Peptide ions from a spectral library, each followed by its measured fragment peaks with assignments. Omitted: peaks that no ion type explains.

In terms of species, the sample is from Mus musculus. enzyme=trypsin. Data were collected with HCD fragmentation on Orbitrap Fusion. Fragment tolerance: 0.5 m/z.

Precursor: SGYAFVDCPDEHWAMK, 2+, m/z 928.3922
129.14,15.5% [y1-H2O+]
136.08,80.1% [immonium Y]
147.16,12.3% [y1+]
278.13,14.3% [y2+]
308.10,100.0% [b3+]
349.14,19.5% [y3+]
361.15,13.8% [b4-H2O+]
379.18,65.3% [b4+]
498.27,38.4% [a5+ or y8-H2O++]
508.18,17.0% [b5-H2O+]
526.26,42.1% [b5+]
527.27,10.6% [b5+ iso1]
535.33,24.5% [y4+]
597.27,12.2% [a6+]
625.28,9.1% [b6+]
672.26,19.4% [y5+]
739.52,12.0% [y12++]
740.30,9.0% [b7+]
775.11,18.0% [y13++]
801.39,21.1% [y6+]
919.66,33.6% [p-H2O++]
1013.50,48.1% [y8+]
1014.48,30.5% [y8+ iso1]
1116.47,51.2% [y9+]
1117.49,26.2% [y9+ iso1]
1184.43,9.4% [b11+]
1231.48,89.6% [y10+]
1232.50,65.8% [y10+ iso1]
1330.60,48.5% [y11+]
Match confidence: high, 99%

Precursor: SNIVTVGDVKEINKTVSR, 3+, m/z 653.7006
175.12,10.9% [y1+]
185.11,10.5% [b2-NH3+]
202.11,57.6% [b2+]
315.17,32.1% [b3+]
538.09,9.1% [y9++]
587.54,19.8% [y10++]
590.41,9.3% [y5+]
644.96,22.0% [y11++]
673.20,25.4% [y12++]
704.49,10.7% [y6+]
723.20,34.2% [y13++]
773.72,100.0% [y14++]
817.48,10.6% [y7+]
823.24,75.9% [y15++]
936.57,7.7% [y17++]
946.56,8.6% [y8+]
947.52,5.8% [y8+ iso1]
1074.69,8.5% [y9+]
1075.70,5.4% [y9+ iso1]
1345.66,3.2% [y12+]
Match confidence: high, 99%

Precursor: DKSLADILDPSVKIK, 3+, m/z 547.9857
129.07,49.2% [y1-H2O+]
147.07,18.3% [y1+]
226.15,12.3% [b2-H2O+]
244.15,16.8% [b2+]
336.36,84.1% [y6++]
388.29,13.1% [y3+]
393.74,14.9% [y7++]
487.30,12.0% [y4+]
630.35,62.4% [b6+]
631.33,19.0% [b6+ iso1]
671.52,100.0% [y6+]
672.42,41.2% [y6+ iso1]
743.39,60.6% [b7+]
744.39,20.5% [b7+ iso1]
786.43,62.3% [y7+]
787.39,24.5% [y7+ iso1]
856.47,10.2% [b8+]
857.40,6.0% [b8+ iso1]
899.58,14.9% [y8+]
900.57,8.4% [y8+ iso1]
971.56,11.0% [b9+]
1068.41,2.0% [b10+]
1137.62,2.8% [b11-H2O+]
1198.75,2.7% [y11+]
Match confidence: high, 99%